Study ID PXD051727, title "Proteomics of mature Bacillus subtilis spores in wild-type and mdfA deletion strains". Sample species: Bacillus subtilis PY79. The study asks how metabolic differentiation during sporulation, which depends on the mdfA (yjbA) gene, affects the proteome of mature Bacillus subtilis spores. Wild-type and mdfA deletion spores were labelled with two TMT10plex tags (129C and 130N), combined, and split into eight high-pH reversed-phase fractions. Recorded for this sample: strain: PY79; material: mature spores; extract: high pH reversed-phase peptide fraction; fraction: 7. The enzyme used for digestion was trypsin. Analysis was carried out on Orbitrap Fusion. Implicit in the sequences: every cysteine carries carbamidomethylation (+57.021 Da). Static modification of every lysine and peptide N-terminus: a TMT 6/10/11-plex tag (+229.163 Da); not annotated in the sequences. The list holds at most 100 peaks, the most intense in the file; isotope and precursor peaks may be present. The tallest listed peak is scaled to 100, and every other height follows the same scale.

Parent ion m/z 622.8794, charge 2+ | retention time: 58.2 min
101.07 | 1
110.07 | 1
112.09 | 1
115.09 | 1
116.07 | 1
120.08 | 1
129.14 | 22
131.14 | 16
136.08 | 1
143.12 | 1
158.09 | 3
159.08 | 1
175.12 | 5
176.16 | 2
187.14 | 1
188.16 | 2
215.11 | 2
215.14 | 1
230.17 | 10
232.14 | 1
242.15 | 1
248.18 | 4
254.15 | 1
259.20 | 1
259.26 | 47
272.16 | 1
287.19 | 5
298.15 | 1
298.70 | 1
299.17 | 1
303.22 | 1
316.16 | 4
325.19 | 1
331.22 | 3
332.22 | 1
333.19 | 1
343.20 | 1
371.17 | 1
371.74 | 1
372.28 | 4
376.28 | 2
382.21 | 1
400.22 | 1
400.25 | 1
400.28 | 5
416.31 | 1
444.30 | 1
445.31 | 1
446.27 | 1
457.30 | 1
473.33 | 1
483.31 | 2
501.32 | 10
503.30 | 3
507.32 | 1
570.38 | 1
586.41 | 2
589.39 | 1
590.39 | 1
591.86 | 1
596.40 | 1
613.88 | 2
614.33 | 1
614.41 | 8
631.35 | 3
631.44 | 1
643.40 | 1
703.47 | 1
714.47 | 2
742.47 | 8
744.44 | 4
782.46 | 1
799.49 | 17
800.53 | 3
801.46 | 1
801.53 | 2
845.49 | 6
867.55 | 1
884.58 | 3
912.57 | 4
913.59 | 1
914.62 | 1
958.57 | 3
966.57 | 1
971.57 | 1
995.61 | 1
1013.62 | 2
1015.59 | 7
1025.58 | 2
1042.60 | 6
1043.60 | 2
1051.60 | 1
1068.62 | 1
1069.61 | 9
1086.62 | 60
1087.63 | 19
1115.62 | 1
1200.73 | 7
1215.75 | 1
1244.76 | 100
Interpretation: GLTIQGITGR - very high
PTMs: only the fixed ones | Chemical formula: C51[13C]4H98N15[15N]O16 | Mass error: -0.7 ppm | Explained intensity: 57% | Cleavages seen: 9 of 9 | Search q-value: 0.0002 | Taxon: Bacillus subtilis | Observed mass: 1243.744 Da | Order taken from the database: none
Fragment assignments:
ion	m/z
Imm-Q	101.07
Imm-R-NH3	112.09
tag reporter	129.14
tag reporter	131.14
y1-NH3	158.09
y1	175.12
y2-NH3	215.11
intact tag	230.17
y2	232.14
internal GIT-H2O	254.15
a1	259.20
internal GIT	272.16
b1	287.19
internal IQG	299.17
y3-NH3	316.16
internal TIQ-H2O	325.19
y3	333.19
internal TIQ	343.20
a2	372.28
internal TIQG	400.22
b2	400.28
y4	446.27
a3	473.33
b3-H2O	483.31
b3	501.32
y5	503.30
a4	586.41
b4-H2O	596.40
p-H2O 2+	613.88
y6-NH3	614.33
b4	614.41
y6	631.35
a5	714.47
b5	742.47
y7	744.44
b6-NH3	782.46
b6	799.49
y8	845.49
a7	884.58
b7	912.57
y9	958.57
b8-H2O	995.61
b8	1013.62
p	1244.76